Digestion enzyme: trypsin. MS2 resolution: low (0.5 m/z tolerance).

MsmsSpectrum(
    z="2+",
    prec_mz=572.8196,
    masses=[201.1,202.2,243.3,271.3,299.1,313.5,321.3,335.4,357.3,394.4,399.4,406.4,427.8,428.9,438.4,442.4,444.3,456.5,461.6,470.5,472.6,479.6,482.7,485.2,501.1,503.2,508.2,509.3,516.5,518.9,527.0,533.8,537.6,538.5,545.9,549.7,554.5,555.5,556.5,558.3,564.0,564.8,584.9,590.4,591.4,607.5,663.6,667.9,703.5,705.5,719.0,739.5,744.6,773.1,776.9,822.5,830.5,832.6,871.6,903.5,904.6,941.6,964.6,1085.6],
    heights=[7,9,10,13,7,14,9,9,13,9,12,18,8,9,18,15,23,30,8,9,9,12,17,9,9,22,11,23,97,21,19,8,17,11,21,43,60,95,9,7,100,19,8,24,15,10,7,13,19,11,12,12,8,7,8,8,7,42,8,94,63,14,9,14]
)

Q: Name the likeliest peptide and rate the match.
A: IKAELSNNAGK (0.99)

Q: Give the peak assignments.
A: 503.2 is y5, 590.4 is y6, 703.5 is y7, 832.6 is y8, 903.5 is y9, 516.5 is y10^2+, 442.4 is b4, 555.5 is b5, 941.6 is b9, 739.5 is b7-17, 564.0 is parent-18^2+, 556.5 is b5 isotope, 904.6 is y9 isotope

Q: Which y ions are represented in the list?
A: y5, y6, y7, y8, y9 and y10.

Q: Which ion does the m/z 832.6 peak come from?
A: m/z 832.6 is due to y8, that is, the last 8 residues (ELSNNAGK), charge 1+.

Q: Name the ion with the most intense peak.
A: The ion at m/z 564.0 is parent-18^2+, corresponding to the whole peptide after loss of water.